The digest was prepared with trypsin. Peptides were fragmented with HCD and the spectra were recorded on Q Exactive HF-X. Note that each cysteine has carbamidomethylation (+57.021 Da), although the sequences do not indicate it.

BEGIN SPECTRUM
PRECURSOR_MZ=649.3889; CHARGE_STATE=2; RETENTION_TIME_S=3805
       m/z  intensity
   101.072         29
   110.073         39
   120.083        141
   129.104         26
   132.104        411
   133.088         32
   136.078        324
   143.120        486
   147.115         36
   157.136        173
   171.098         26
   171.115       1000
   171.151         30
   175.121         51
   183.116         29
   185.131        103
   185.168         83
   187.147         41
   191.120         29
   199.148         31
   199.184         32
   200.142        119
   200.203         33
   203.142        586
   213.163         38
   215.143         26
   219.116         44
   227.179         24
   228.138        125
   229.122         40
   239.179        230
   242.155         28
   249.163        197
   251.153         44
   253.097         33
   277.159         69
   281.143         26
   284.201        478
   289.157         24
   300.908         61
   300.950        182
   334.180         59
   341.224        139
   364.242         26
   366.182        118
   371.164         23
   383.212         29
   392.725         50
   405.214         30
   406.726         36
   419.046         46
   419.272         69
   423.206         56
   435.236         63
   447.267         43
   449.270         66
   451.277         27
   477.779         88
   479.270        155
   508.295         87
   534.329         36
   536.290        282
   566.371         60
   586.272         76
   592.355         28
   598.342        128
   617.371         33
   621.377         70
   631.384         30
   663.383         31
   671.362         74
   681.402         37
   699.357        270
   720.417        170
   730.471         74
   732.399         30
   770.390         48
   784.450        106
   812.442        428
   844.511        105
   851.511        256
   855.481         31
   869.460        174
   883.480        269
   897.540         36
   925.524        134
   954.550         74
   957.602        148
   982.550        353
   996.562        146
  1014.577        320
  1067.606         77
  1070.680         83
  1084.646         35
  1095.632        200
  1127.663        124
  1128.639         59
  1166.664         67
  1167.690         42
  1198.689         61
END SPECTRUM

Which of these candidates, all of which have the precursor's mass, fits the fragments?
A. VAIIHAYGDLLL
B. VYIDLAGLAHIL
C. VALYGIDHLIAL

Final answer: C, VALYGIDHLIAL.

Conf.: 0.99
Peak identities:
imm H: 110.073
y1: 132.104
imm Y: 136.078
a2: 143.120
b2: 171.115
y2-H2O: 185.131
LI-CO internal: 199.184
y2: 203.142
LI internal: 227.179
ID internal: 229.122
LY-CO internal: 249.163
HL internal: 251.153
DH internal: 253.097
LY internal: 277.159
b3: 284.201
LYG internal: 334.180
HLI internal: 364.242
IDH internal: 366.182
a4: 419.272
GIDH internal: 423.206
b8++: 435.236
b4: 447.267
IDHL internal: 479.270
y5: 566.371
b6: 617.371
y6: 681.402
b7: 732.399
y8: 851.511
b8: 869.460
a9: 954.550
b9: 982.550
y9-H2O: 996.562
y9: 1014.577
b10: 1095.632
y10: 1127.663
b11: 1166.664
y11: 1198.689